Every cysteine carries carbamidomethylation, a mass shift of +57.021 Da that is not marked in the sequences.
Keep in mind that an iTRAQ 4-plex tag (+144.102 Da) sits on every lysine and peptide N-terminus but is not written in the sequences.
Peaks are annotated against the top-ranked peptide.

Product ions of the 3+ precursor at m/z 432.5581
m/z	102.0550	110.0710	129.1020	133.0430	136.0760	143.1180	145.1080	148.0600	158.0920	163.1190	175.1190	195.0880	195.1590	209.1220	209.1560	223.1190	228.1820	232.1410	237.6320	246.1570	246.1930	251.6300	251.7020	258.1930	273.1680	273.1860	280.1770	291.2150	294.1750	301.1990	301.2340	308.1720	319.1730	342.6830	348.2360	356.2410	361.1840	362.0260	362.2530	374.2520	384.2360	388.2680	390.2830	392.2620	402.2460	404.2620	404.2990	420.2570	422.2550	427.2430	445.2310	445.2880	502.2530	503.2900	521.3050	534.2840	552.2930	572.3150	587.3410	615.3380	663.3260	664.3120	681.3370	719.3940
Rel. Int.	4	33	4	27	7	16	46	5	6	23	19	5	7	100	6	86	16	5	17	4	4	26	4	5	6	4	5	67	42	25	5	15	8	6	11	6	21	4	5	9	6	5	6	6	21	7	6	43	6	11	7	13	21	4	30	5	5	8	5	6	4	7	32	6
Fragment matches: y1 (148.0600), y2 (420.2570), y3 (521.3050), y4 (681.3370), b1 (308.1720), b2 (445.2310), b2(2+) (223.1190), b3 (502.2530), b3(2+) (251.6300), b4 (615.3380), y2-H2O (402.2460), y3-H2O (503.2900), y4-H2O (663.3260), y4-NH3 (664.3120), a1 (280.1770), a4 (587.3410), internal CTK (534.2840), imm. E (102.0550), imm. H (110.0710), imm. C(cam) (133.0430), imm. Y (136.0760), cleaved tag (145.1080)
Peptide candidates:
1. YHGICTKE	99%
Modifications: only the fixed ones
Elemental formula: C51[13C]6H90N14[15N]2O16S
Intensity explained: 45%
Bonds covered: 7 of 7
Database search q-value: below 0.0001
Protein: Serine protease inhibitor Kazal-type 11 (Spink11, Q09TK7)
Measured neutral mass: 1294.652 Da
Order not fixed by the main ion series: none

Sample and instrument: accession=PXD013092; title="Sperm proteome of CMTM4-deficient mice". Sampled organism(s): Mus musculus. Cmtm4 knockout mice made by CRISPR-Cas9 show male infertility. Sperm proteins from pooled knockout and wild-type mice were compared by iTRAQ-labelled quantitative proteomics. Sample conditions: material: sperm; itraq mix: Cmtm4 knockout and wild type. enzyme=trypsin. For these measurements the instrument was Q Exactive.